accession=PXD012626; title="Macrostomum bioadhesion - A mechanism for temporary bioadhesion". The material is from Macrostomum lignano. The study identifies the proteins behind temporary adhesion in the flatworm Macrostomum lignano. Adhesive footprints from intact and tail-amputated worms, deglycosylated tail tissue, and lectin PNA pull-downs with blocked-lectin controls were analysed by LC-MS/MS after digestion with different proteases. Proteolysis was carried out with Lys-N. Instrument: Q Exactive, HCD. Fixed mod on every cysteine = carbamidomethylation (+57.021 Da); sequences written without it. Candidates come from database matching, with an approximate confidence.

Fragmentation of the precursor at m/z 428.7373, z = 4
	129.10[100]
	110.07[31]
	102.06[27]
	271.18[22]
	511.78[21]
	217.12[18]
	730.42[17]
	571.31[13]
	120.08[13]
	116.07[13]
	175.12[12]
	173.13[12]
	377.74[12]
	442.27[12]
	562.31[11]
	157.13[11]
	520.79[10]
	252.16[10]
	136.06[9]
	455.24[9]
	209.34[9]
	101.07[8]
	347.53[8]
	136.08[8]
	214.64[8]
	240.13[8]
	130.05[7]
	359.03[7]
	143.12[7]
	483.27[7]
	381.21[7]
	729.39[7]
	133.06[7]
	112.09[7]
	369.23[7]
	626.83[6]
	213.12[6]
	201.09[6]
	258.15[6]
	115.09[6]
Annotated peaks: 271.18 (y4++); 377.74 (y6++); 252.16 (y6+++); 520.79 (y10++); 347.53 (y10+++); 381.21 (y11+++); 258.15 (b2); 442.27 (b4); 571.31 (b5); 729.39 (b7); 369.23 (y6-NH3++); 483.27 (y9-H2O++); 511.78 (y10-H2O++); 562.31 (y11-H2O++); 626.83 (y12-H2O++); 240.13 (b2-H2O); 213.12 (b4-NH3++); 102.06 (immonium E); 112.09 (immonium R-NH3)
Top candidate: KEALETGGGDGRPRRL
ID confidence: 90%
Mods: none
Elemental formula: C70H122N26O24
Theoretical neutral mass: 1710.9125 Da
Precursor error: +4.4 ppm
Matched intensity: 39%
Bonds covered: 7 of 15
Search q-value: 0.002
Measured neutral mass: 1710.920 Da
Peptide ends: one end was not made by the enzyme